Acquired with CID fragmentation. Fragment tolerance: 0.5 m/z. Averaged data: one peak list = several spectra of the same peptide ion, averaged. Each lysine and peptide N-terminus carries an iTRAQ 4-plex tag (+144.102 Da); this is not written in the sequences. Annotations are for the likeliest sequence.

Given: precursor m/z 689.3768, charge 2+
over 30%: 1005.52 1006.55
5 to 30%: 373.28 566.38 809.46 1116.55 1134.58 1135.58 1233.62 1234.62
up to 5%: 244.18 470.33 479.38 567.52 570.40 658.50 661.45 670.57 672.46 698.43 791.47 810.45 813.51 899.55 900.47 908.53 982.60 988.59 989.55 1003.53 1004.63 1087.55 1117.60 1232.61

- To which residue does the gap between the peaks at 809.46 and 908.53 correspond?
  The spacing comes out at 99.07. That corresponds to valine (V), residue mass 99.07.

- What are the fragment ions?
  244.18: b1
373.28: b2
470.33: b3
479.38: y3
566.38: y4
567.52: y4 M+1
670.57: a5
698.43: b5
791.47: y6-H2O
809.46: y6
810.45: y6 M+1
899.55: b7
900.47: b7 M+1
908.53: y7
982.60: b8-H2O
988.59: y8-NH3
989.55: y8-NH3 M+1
1005.52: y8
1006.55: y8 M+1
1087.55: b9
1116.55: y9-H2O
1134.58: y9
1135.58: y9 M+1

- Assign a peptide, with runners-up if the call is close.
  {"VEPVENSTSK": "99%"}

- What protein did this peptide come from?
  Putative ion channel POLLUX-like 1 (At5g02940, Q8VZM7), residues 403 to 412.

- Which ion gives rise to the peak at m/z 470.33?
  m/z 470.33 is b3: the first 3 residues (VEP), charge 1+.

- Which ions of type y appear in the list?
  y3, y4, y6, y7, y8 and y9.

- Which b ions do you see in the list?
  b1, b2, b3, b5, b7 and b9.